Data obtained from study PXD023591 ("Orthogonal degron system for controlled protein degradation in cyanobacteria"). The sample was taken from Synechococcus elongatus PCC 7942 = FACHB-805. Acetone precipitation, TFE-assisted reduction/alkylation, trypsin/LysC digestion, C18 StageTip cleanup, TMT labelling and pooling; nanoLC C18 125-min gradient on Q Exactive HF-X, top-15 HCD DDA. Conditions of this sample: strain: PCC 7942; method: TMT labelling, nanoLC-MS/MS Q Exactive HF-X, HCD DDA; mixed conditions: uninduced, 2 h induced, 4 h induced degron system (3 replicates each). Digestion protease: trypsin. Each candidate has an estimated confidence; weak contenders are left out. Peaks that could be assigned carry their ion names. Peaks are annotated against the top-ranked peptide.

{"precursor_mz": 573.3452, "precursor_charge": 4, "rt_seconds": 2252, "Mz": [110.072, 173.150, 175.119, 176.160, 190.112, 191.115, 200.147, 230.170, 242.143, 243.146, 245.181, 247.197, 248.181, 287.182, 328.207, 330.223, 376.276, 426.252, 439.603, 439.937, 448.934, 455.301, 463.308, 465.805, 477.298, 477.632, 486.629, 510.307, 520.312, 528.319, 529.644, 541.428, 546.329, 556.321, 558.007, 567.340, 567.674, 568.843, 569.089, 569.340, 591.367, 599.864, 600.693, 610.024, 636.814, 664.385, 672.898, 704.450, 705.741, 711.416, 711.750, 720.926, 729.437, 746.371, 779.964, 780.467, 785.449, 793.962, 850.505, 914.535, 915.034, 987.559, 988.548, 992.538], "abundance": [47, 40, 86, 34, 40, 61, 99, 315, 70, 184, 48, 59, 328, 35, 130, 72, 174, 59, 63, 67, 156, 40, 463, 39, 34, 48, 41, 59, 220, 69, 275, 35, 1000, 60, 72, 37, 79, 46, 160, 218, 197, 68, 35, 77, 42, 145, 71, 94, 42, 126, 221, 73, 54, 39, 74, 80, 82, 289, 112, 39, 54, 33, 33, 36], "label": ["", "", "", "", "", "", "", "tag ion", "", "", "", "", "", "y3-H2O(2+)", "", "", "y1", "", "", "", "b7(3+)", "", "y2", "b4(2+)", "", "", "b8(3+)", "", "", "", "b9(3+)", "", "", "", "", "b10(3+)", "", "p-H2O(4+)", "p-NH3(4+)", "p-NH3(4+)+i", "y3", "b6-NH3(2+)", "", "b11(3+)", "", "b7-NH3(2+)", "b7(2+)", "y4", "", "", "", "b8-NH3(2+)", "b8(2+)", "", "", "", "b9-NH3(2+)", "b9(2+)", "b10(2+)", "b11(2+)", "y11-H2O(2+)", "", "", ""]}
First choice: (tmt)-TLK(tmt)EREELELQSK(tmt)
Certainty: 99%
Modified residues: a TMT 6/10/11-plex tag on the N-terminus, a TMT 6/10/11-plex tag on K3 and a TMT 6/10/11-plex tag on K13
Elemental formula: C92[13C]12H179N22[15N]3O31
Calculated monoisotopic mass: 2289.3512 Da
Intensity explained: 46%
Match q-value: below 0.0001
Neutral mass: 2289.352 Da